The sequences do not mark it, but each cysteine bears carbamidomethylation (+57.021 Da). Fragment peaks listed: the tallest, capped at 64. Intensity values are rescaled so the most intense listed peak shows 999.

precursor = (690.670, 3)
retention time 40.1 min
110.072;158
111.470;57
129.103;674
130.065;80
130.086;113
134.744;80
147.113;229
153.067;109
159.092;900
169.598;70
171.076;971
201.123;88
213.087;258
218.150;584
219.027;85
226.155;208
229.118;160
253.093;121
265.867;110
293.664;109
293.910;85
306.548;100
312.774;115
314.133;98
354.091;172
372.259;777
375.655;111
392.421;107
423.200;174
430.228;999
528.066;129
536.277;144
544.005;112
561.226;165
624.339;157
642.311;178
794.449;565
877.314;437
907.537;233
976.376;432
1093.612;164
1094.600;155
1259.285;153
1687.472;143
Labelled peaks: 147.113 is y1 +K; 372.259 is y3 +PK; 624.339 is y5 +HD; 794.449 is y7 +GL; 907.537 is y8 +I; 1093.612 is y9 +W; 129.103 is y1-H2O; 130.086 is y1-NH3; 423.200 is GLHD internal; 110.072 is imm(H); 159.092 is imm(W)
ID: [Acetyl]-ESSTDDSNVWIGLHDPKK (high)
Modified residues: acetylation on the N-terminus
Chemical formula: C89H136N24O33
Theoretical neutral mass: 2068.9702 Da
Bonds covered: 6 of 17
Neutral mass: 2068.988 Da

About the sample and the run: The sample was sourced from Homo sapiens. Digestion enzyme: trypsin. Acquired with HCD fragmentation.